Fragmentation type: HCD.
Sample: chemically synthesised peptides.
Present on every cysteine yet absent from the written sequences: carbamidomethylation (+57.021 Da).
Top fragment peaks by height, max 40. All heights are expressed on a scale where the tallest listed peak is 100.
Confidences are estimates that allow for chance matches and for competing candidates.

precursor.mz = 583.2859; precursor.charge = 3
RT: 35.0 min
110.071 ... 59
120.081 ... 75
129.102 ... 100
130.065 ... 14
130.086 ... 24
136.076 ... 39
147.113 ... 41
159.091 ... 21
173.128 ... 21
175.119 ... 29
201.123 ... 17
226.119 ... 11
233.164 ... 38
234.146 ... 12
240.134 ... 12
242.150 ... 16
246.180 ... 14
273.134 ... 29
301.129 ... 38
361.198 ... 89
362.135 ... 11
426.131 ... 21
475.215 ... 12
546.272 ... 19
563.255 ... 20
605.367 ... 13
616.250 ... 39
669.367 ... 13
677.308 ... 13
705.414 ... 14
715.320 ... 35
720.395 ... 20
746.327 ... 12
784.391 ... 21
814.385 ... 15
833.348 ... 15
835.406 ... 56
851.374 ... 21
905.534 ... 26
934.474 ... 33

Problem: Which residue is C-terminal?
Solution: Arginine, R.

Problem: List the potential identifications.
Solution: HYWEVVVGSKSDWR
Assignment confidence: 0.90

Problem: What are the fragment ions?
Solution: 361.198 y2 | 110.071 imm. H | 835.406 y7 | 136.076 imm. Y | 616.250 b4 | 301.129 b2 | 715.320 b5 | 934.474 y8 | 273.134 a2 | 175.119 y1 | 159.091 imm. W | 563.255 y4 | 814.385 b6

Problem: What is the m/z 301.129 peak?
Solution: Assignment for m/z 301.129: b2, i.e. the first 2 residues (HY), charge 1+.

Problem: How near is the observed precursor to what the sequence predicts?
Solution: The mass error is -6.8 ppm, as the calculated m/z is 583.2899.